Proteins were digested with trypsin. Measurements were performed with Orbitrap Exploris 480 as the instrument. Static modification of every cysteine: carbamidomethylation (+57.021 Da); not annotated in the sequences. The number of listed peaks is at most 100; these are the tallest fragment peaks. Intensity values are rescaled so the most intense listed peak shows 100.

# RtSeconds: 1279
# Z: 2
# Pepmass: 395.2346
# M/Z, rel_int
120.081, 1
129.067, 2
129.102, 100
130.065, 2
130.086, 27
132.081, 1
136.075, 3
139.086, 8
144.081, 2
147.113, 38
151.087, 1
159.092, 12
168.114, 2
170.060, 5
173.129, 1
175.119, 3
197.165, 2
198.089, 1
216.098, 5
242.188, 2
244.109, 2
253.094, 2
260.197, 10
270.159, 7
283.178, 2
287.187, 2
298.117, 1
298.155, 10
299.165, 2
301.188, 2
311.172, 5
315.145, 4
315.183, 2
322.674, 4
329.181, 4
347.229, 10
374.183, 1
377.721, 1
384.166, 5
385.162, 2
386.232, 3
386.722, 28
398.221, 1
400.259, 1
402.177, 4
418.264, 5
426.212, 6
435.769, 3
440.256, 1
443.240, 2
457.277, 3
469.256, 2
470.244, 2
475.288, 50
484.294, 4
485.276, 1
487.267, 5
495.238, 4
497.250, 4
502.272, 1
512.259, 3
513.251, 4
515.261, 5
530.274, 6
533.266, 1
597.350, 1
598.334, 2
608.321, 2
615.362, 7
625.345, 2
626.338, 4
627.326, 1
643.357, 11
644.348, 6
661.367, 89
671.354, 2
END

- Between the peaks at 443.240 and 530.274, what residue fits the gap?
  With a residue mass of 87.032, serine (S) matches the gap of 87.034.

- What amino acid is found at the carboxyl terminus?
  The residue is lysine (K).

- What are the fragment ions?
  y1 +K at 147.113, y2 +L at 260.197, y3 +S at 347.229, y4 +A at 418.264, y5 +G at 475.288, y6 +W at 661.367, b2 +KW at 315.183, b4 +GA at 443.240, b5 +S at 530.274, b6 +L at 643.357, y1-H2O at 129.102, y1-NH3 at 130.086, y2-H2O at 242.188, y4-H2O at 400.259, y5-H2O at 457.277, y6-NH3 2+ at 322.674, b2-NH3 at 298.155, b4-NH3 at 426.212, b5-H2O at 512.259, b5-NH3 at 513.251, b6-H2O at 625.345, a2 at 287.187, a6 at 615.362, parent-H2O 2+ at 386.232, parent-NH3 2+ at 386.722, int(GA) at 129.067, int(GAS-H2O) at 198.089, int(GAS) at 216.098, int(WG) at 244.109, int(WGA) at 315.145, int(GASL) at 329.181, int(WGAS) at 402.177, Imm-W at 159.092

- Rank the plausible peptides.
  1. KWGASLK	near certain

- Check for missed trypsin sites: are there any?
  1, C-terminal to K1.